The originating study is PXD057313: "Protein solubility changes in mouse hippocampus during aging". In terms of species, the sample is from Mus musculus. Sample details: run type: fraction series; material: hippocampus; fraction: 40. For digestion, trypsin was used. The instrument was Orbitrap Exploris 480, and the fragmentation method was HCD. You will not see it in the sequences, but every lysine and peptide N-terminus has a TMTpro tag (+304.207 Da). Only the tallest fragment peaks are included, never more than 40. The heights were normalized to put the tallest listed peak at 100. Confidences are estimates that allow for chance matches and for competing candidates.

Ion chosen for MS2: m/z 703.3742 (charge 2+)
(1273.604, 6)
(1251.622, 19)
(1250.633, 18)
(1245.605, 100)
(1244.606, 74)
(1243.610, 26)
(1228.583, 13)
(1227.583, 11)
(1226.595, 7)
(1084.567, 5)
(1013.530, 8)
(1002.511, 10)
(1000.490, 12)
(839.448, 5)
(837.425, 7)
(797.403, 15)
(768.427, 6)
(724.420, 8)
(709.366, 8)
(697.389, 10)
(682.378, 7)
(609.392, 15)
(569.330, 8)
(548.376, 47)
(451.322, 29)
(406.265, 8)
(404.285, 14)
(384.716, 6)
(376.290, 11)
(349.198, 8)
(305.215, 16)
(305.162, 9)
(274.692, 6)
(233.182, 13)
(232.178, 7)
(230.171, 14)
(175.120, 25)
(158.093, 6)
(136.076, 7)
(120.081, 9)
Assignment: TYQASSAAFR
Reliability: 99%
Other contenders: none found
Modifications: only the fixed ones | Molecular formula: C56[13C]7H97N15[15N]2O19 | Monoisotopic mass: 1404.7322 Da | Error: +1.2 ppm | Matched intensity: 23% | Bonds covered: 7 of 9 | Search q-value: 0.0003 | Species: Mus musculus | Order taken from the database: S5-A7
Peak assignments:
m/z 175.120: y1
m/z 305.215: intact tag
m/z 1000.490: y9
m/z 697.389: b3
m/z 305.162: y2-17
m/z 120.081: imm(F)
m/z 406.265: b1
m/z 569.330: b2
m/z 1013.530: b7
m/z 709.366: y7
m/z 837.425: y8
m/z 136.076: imm(Y)
m/z 158.093: y1-17
m/z 768.427: b4
m/z 1084.567: b8
Further peaks fit a co-eluting peptide: VYDDGTK, 2+, precursor 703.40. Ions: y1 451.322, y3 609.392, b3 682.378, y4 724.420, b4 797.403, y5 839.448, y6 1002.511